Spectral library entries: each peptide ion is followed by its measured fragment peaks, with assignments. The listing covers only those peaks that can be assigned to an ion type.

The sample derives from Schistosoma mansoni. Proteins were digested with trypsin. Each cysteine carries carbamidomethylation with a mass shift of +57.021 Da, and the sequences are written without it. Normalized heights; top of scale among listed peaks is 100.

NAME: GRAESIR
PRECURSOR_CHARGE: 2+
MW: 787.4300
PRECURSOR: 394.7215
m/z        Rel. Int.  annotation
60.045     2          Imm-S
84.045     2          Imm-E-H2O
86.097     19         Imm-L/I
102.055    2          Imm-E
112.087    8          Imm-R-NH3
158.092    9          y1-NH3
175.119    29         y1
197.103    13         b2-NH3
214.130    3          b2
268.140    2          b3-NH3
375.235    7          y3
386.214    4          a4
414.208    5          b4
473.247    2          a5
483.229    4          b5-H2O
501.240    15         b5
504.277    6          y4
575.314    18         y5
586.329    9          a6
614.326    2          b6
714.387    15         y6-NH3
788.435    100        precursor
Chance of being right: 99%

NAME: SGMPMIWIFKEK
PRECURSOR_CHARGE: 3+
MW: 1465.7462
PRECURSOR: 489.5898
m/z        Rel. Int.  annotation
104.053    100        Imm-M
117.066    5          a2
120.081    20         Imm-F
129.102    98         y1-H2O
130.086    9          y1-NH3
145.061    7          b2
147.113    16         y1
201.106    43         int. MP-CO
229.101    46         int. MP
245.132    3          int. MI
258.145    6          y2-H2O
272.176    5          int. IW-CO
276.155    4          y2
276.171    7          int. FK
300.171    13         int. IW
342.185    7          int. PMI
404.251    7          y3
413.255    3          int. IWI
528.267    14         int. PMIW
551.320    34         y4
664.404    20         y5
850.482    42         y6
963.566    36         y7
1094.604   10         y8
Chance of being right: 99%

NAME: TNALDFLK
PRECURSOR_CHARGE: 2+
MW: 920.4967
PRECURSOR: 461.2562
m/z        Rel. Int.  annotation
74.061     100        a1
84.082     26         Imm-K-NH3
86.097     82         Imm-L/I
87.056     9          Imm-N
120.081    20         Imm-F
129.103    33         y1-H2O
130.086    16         y1-NH3
147.113    38         y1
157.134    3          int. AL-CO
158.092    4          int. NA-CO
185.129    4          int. AL
186.088    4          int. NA
188.103    7          a2
198.087    4          b2-H2O
199.072    10         b2-NH3
216.098    34         b2
233.164    3          int. FL-CO
260.197    19         y2
261.158    3          int. FL
263.104    12         int. DF
270.109    3          b3-NH3
287.136    8          b3
300.156    20         int. ALD
376.188    11         int. LDF
407.266    22         y3
447.225    8          int. ALDF
522.292    42         y4
635.375    21         y5
706.415    49         y6
803.431    11         y7-NH3
820.457    5          y7
Chance of being right: 99%